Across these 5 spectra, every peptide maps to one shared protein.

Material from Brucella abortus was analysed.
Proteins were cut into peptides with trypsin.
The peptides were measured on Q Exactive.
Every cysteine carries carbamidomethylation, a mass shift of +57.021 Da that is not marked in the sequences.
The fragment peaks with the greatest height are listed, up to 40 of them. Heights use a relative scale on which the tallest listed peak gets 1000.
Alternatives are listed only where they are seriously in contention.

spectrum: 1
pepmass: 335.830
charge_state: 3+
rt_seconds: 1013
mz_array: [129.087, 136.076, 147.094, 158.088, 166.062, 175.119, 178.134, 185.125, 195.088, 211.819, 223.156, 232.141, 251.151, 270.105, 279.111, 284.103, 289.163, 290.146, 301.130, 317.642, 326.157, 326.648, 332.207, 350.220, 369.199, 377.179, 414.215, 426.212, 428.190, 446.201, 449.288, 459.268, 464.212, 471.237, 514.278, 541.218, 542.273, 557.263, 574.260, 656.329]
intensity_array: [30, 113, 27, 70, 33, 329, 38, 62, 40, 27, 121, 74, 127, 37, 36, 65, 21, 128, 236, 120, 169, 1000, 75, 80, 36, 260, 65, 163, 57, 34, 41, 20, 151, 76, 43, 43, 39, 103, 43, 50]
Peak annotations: {"y1": 175.119, "y3": 377.179, "b2": 301.130, "y4": 464.212, "y2": 290.146, "immonium Y": 136.076, "b4": 471.237, "b3": 414.215, "a5": 514.278, "y6-H2O": 574.260, "b5": 542.273, "y4-H2O": 446.201}
ID: YHLGASSDR
Conf.: almost certain
Likely also present: HIVVMGHGR (3+, m/z 335.85): y2 232.141, b2 251.151, b3 350.220, y3 369.199, b4 449.288, y5 557.263, y6 656.329

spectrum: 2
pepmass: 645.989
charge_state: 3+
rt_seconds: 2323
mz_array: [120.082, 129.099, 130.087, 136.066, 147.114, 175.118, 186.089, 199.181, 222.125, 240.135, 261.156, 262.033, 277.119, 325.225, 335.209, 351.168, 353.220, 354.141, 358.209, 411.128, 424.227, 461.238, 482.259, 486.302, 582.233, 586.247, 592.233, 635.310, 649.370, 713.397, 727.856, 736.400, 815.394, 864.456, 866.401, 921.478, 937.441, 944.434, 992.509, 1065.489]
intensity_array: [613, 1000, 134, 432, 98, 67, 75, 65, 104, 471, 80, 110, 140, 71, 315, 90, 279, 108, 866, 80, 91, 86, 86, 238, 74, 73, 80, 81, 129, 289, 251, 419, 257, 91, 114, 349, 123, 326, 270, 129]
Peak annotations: {"y3": 358.209, "immonium F": 120.082, "b2": 240.135, "y6": 736.400, "y8": 921.478, "b8": 944.434, "b3-H2O": 335.209, "b3": 353.220, "y9": 992.509, "b7": 815.394, "y13++": 727.856, "y4": 486.302, "internal EF": 277.119, "y1-NH3": 130.087, "y5": 649.370, "b2-H2O": 222.125, "y1": 147.114, "y7-NH3++": 424.227, "y7": 864.456, "b4": 482.259, "y8++": 461.238, "y2": 261.156, "internal GQ": 186.089, "a3": 325.225}
ID: (pyro)-QKLEGEFEAGQSYKPNK
Conf.: almost certain

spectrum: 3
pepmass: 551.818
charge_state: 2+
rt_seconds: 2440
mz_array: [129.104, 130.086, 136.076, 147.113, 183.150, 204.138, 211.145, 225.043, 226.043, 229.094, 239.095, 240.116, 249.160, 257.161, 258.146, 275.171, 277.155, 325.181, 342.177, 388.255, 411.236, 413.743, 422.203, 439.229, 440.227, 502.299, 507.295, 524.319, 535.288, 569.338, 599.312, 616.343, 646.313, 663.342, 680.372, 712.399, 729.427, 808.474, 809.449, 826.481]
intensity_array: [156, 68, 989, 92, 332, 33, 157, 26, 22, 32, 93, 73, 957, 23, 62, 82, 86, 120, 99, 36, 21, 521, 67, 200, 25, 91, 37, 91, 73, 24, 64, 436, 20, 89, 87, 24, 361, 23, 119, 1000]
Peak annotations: {"y7": 826.481, "immonium Y": 136.076, "a2": 249.160, "y7++": 413.743, "y5": 616.343, "y6": 729.427, "internal IP-CO": 183.150, "internal PLNN": 439.229, "internal IP": 211.145, "y1-H2O": 129.104, "y7-NH3": 809.449, "internal LNN": 342.177, "y1": 147.113, "y4": 502.299, "internal PLNNLQ": 680.372, "b2": 277.155, "y2": 275.171, "y1-NH3": 130.086, "y5-NH3": 599.312, "y2-NH3": 258.146, "y3": 388.255, "internal NN": 229.094, "y6-NH3": 712.399, "y2-H2O": 257.161}
ID: YIPLNNLQK
Conf.: almost certain

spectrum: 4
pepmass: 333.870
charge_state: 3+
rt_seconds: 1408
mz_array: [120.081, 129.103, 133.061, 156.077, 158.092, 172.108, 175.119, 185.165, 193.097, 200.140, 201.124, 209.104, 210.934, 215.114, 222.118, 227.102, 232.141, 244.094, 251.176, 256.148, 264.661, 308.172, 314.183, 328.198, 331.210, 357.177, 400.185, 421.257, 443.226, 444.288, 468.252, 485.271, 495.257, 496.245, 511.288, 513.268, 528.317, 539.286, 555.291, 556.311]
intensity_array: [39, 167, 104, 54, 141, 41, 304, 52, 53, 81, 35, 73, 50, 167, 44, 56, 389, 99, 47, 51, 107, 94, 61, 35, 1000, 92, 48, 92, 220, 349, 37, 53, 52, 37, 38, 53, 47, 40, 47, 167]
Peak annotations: {"y3": 331.210, "y2": 232.141, "y1": 175.119, "b4": 443.226, "b5": 556.311, "y2-NH3": 215.114, "y1-NH3": 158.092, "internal QD": 244.094, "internal QDL": 357.177, "b2": 200.140, "y3-NH3": 314.183, "internal KQDL": 485.271, "a5": 528.317, "b4++": 222.118, "b5-NH3": 539.286, "b3": 328.198}
ID: AKQDLLVGR
Conf.: almost certain

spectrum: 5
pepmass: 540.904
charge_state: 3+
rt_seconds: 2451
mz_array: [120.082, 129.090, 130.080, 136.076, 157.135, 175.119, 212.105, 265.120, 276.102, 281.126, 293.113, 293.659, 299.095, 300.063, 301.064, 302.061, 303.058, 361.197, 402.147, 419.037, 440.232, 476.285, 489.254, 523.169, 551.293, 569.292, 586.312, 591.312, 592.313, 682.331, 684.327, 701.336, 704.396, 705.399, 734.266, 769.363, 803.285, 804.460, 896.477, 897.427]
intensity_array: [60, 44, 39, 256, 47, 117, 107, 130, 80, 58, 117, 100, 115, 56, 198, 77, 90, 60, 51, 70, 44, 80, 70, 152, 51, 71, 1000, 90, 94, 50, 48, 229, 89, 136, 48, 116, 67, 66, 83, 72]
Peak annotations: {"y4": 586.312, "immonium Y": 136.076, "y5": 701.336, "b4": 523.169, "a2": 265.120, "b2": 293.113, "y1": 175.119, "internal PN": 212.105, "y4++": 293.659, "y3": 489.254, "b7-H2O": 803.285, "y2": 361.197, "b6": 734.266}
ID: YEDDPNSVDPQWR
Conf.: almost certain

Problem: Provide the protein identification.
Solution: 2-oxoglutarate dehydrogenase E1 component (sucA, Q57AX5).

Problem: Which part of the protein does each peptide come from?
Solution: YEDDPNSVDPQWR (36-48), YHLGASSDR (344-352), AKQDLLVGR (383-391), QKLEGEFEAGQSYKPNK (566-582), YIPLNNLQK (699-707).

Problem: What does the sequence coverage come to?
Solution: Out of 1004 residues, 57; that is 6%.